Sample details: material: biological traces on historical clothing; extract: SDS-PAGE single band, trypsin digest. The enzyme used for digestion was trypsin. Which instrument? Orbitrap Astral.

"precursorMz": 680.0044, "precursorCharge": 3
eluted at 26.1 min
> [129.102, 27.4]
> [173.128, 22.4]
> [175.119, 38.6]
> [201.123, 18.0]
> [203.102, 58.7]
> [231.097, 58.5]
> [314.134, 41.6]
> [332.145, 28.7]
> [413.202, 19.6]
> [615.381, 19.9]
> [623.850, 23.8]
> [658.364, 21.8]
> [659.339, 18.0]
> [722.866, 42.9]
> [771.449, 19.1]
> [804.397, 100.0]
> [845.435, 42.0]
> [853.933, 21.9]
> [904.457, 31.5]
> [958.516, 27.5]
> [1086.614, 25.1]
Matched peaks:
| m/z | ion |
|---|---|
| 175.119 | y1 +R |
| 615.381 | y5 |
| 845.435 | y7 +DD |
| 958.516 | y8 +L |
| 1086.614 | y9 +K |
| 722.866 | y13^2 |
| 804.397 | y14^2 +Y |
| 853.933 | y15^2 +V |
| 904.457 | y16^2 +T |
| 231.097 | b2 +TE |
| 332.145 | b3 +T |
| 314.134 | b3-H2O |
| 413.202 | b4-H2O |
| 203.102 | a2 |
| 173.128 | int TV-CO |
| 201.123 | int TV |
First choice: TETVYGADDKLDDVILDR
How sure: high
Runners-up: none found
Mass error: +0.6 ppm; Share of listed intensity explained: 84%; Measured neutral mass: 2036.991 Da